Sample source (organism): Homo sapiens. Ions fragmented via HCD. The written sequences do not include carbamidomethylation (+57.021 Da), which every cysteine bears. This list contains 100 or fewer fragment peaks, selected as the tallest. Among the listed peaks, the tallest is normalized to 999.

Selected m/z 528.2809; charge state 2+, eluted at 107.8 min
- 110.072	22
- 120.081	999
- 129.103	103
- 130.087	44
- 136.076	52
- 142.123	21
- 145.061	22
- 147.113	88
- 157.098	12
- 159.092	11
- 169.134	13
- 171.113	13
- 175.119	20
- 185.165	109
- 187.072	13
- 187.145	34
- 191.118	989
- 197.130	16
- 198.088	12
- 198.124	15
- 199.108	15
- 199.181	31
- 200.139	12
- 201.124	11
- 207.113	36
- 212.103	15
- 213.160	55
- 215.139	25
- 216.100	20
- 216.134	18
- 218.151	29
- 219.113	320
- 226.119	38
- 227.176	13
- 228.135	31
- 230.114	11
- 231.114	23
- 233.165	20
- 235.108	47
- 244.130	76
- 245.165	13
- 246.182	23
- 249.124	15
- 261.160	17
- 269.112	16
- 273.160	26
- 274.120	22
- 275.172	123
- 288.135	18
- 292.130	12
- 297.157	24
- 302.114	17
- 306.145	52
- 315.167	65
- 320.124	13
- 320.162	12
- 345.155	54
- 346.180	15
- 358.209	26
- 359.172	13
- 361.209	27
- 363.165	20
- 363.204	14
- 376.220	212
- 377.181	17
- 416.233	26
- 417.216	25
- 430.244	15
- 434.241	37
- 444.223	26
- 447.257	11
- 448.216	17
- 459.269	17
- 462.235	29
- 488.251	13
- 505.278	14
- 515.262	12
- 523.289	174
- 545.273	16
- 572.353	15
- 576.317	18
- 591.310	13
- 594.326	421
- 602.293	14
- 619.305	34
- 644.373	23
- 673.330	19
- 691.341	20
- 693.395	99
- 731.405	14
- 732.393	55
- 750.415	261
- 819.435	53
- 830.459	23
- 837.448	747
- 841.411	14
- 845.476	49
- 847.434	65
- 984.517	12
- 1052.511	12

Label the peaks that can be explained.
F immonium = 120.081, a2 = 191.118, y9 = 837.448, y6 = 594.326, b2 = 219.113, y8 = 750.415, y4 = 376.220, y5 = 523.289, y3 = 275.172, y1-H2O = 129.103, y7 = 693.395, y1 = 147.113, SGV internal = 244.130, SGVA internal = 315.167, b4-H2O = 345.155, y9-H2O = 819.435, b3 = 306.145, FS internal = 235.108, y1-NH3 = 130.087, SGV-H2O internal = 226.119, a5 = 434.241, FS-CO internal = 207.113, GVA internal = 228.135, b5 = 462.235, y2 = 218.151, b5-H2O = 444.223, y4-H2O = 358.209, FT-H2O internal = 231.114, SG internal = 145.061, FSG-H2O internal = 274.120, b4 = 363.165, b3-H2O = 288.135, y6-H2O = 576.317, AFTG internal = 377.181, TGA-H2O internal = 212.103, FT internal = 249.124, y5-H2O = 505.278, VA internal = 171.113, b6-H2O = 515.262, FSG internal = 292.130, AFT internal = 320.162, y2-H2O = 200.139, GV internal = 157.098, y10 = 984.517, TGA internal = 230.114, y2-NH3 = 201.124

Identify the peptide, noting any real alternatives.
AFSGVAFTGAK
Probability correct: 0.99